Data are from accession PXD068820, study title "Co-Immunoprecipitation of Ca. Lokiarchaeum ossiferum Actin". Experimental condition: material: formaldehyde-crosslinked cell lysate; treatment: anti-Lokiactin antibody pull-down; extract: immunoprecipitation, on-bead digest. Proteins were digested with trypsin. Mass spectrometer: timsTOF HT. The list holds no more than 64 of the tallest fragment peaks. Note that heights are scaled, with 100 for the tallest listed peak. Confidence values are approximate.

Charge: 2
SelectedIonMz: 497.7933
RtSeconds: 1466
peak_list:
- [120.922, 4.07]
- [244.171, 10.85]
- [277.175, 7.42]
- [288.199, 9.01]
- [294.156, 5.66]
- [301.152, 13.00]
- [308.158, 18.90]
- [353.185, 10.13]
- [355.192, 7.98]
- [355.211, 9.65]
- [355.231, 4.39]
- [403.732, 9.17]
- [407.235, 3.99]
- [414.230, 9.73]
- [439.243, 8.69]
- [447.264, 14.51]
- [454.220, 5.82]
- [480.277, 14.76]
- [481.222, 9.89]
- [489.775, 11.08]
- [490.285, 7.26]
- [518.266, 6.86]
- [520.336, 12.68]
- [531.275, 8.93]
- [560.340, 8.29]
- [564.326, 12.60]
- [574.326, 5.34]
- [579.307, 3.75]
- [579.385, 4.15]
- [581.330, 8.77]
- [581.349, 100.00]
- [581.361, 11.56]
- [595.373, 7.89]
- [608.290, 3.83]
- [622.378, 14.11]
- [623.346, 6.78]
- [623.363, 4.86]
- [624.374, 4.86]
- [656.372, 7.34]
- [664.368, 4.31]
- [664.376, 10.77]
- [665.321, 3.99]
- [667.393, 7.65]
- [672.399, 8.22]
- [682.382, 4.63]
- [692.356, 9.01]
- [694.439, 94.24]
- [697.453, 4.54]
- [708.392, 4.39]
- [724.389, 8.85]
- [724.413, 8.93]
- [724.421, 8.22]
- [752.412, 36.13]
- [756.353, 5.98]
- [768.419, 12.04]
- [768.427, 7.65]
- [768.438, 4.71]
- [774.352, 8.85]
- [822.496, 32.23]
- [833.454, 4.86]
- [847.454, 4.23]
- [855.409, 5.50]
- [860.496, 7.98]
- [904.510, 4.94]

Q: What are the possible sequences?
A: TAQIGHVLR
Est. probability: 98%

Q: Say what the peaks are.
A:
581.349,y5
694.439,y6
822.496,y7
447.264,y8^2
301.152,b3
564.326,y5-NH3
414.230,b4
288.199,y2
294.156,internal GHV